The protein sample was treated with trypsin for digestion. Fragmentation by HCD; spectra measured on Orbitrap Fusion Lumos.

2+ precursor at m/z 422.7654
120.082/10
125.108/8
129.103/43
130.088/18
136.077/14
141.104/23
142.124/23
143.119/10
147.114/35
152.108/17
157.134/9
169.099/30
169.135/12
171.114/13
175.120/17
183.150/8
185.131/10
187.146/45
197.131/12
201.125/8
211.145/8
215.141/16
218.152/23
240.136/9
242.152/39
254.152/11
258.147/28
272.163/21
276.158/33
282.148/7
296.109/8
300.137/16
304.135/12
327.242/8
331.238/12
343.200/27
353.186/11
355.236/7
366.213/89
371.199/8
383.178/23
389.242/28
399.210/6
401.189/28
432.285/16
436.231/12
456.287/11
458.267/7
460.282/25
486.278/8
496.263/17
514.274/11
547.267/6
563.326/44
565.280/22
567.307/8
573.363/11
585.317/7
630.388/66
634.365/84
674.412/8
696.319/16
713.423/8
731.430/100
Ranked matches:
* LTGLAIEK: 0.99
PTMs: none
Monoisotopic mass: 843.5066 Da
Share of listed intensity explained: 47%
Neutral mass: 843.516 Da
Labelled peaks: 147.11 [y1], 276.16 [y2], 389.24 [y3], 460.28 [y4], 573.36 [y5], 630.39 [y6], 731.43 [y7], 215.14 [b2], 272.16 [b3], 456.29 [b5], 129.10 [y1-H2O], 130.09 [y1-NH3], 258.15 [y2-H2O], 713.42 [y7-H2O], 197.13 [b2-H2O], 254.15 [b3-H2O], 187.15 [a2], 143.12 [int(GL-CO)], 157.13 [int(LA-CO)], 171.11 [int(GL)], 185.13 [int(LA)], 242.15 [int(GLA)], 343.20 [int(TGLA)], 355.24 [int(GLAI)]
Looks chimeric with: IPAMTIAK/2 at m/z 422.76, with 211.15 [b2], 218.15 [y2], 331.24 [y3], 432.29 [y4], 514.27 [b5], 563.33 [y5], 634.37 [y6]